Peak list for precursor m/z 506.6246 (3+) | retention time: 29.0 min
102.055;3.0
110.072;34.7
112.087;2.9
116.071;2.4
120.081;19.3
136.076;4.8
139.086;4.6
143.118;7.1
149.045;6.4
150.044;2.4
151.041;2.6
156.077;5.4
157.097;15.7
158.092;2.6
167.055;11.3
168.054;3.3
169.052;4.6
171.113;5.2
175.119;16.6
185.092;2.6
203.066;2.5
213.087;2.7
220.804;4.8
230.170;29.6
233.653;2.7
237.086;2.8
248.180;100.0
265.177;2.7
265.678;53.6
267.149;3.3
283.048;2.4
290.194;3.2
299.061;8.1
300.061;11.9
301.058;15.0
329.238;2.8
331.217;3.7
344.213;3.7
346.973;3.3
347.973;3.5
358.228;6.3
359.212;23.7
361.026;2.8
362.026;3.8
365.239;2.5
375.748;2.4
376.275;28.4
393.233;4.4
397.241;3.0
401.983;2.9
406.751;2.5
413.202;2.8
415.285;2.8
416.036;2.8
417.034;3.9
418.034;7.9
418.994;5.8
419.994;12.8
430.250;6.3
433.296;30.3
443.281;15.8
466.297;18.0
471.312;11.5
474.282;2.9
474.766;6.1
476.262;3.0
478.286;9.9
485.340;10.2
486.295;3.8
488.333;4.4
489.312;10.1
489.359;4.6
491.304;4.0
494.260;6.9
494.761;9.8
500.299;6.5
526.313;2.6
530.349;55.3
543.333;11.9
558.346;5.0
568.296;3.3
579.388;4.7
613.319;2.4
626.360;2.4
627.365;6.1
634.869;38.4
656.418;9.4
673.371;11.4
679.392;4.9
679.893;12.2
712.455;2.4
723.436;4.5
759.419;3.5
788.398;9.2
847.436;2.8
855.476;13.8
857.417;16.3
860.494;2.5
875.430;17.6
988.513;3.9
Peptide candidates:
1. (+229.16)-GALSDN(+0.98)SLPGK(+229.16) [99%]
Elemental formula: C60[13C]8H114N14[15N]2O22; Matched intensity: 30%; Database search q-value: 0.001; Protein: DNA gyrase subunit B (gyrB, A0A6P1ZNB8); Organism: Oceanidesulfovibrio marinus; Order taken from the database: G1-A2
Identified fragments: 230.17 (tag ion) | 265.68 (y3^2) | 358.23 (b2) | 376.28 (y1) | 413.20 (int(N(+0.98)SLP)) | 415.29 (y2-18) | 433.30 (y2) | 471.31 (b3) | 530.35 (y3) | 558.35 (b4) | 673.37 (b5) | 712.46 (y5-18) | 788.40 (b6) | 847.44 (a7) | 857.42 (b7-18) | 875.43 (b7) | 988.51 (b8)

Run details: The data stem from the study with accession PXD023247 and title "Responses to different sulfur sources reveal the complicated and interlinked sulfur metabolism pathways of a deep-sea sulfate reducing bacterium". The sample originates from Oceanidesulfovibrio marinus. Conditions of this sample: run type: fraction series; strain: CS1; material: cells. Digestion enzyme: trypsin. Peptides were fragmented with HCD and the spectra were recorded on Q Exactive Plus.